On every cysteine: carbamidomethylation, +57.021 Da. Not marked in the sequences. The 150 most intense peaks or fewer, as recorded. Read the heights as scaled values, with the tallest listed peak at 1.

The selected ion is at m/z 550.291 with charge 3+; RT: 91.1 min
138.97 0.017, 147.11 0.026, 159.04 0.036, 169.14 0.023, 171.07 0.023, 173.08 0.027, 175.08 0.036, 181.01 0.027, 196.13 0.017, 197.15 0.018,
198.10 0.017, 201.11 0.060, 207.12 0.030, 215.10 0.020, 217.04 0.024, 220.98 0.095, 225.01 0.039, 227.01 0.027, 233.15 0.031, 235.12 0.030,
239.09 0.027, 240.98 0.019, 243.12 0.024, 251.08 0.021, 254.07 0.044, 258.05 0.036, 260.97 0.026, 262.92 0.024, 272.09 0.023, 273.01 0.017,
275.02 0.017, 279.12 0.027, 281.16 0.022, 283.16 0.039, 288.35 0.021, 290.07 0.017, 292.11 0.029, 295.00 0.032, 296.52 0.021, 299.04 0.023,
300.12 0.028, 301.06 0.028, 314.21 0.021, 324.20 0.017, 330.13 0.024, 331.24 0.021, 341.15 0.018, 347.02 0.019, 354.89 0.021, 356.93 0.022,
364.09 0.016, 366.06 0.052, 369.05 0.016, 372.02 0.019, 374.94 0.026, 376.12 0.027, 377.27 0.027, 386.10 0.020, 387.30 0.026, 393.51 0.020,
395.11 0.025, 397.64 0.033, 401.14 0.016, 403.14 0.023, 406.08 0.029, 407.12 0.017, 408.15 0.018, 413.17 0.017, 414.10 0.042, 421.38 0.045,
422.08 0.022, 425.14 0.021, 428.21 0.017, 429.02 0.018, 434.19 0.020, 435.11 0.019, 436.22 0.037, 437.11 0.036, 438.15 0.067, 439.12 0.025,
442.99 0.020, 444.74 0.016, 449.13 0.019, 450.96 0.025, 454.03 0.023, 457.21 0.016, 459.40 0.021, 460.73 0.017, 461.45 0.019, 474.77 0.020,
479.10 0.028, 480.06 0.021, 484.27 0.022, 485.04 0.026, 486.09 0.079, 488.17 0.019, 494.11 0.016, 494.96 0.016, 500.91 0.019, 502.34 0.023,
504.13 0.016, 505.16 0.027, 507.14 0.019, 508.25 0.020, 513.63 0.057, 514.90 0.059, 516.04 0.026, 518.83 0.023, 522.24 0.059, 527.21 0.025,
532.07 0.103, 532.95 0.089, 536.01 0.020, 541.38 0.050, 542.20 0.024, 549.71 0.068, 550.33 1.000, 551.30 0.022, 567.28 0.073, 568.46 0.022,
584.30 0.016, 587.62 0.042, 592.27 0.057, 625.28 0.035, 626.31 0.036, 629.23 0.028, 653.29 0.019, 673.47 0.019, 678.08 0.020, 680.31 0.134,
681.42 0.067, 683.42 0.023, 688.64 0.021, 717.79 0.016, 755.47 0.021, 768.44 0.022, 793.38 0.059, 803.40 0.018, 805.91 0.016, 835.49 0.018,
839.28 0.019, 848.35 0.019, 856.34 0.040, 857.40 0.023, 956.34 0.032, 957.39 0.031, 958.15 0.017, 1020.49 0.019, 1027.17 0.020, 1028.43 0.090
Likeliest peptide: AEEWLNLLLEYQK (confidence 99%)
Molecular formula: C77H117N17O23
Calculated mass: 1647.8508 Da
Protein match: Dystrophin (DMD, P11532)
Residues: 1667-1679
Precursor neutral mass: 1647.851 Da
What each peak is: [(680.31, "y5+"), (438.15, "y3+"), (681.42, "y5+ isotope"), (201.11, "b2+"), (793.38, "y6+"), (856.34, "b7+"), (159.04, "imm(W)"), (629.23, "b5+"), (173.08, "a2+"), (147.11, "y1+"), (439.12, "y3+ isotope"), (330.13, "b3+"), (857.40, "b7+ isotope"), (1020.49, "y8+")]

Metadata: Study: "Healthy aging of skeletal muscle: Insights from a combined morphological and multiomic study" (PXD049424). The sample was taken from Homo sapiens. Recorded for this sample: material: skeletal muscle biopsy; clinical group: healthy (no neuromuscular disorder); extract: whole tissue protein lysate, tryptic digest. The digestion used trypsin. Note that the data were acquired on Orbitrap Fusion Lumos with HCD fragmentation. Fragment masses are of low resolution, good to about 0.5 m/z.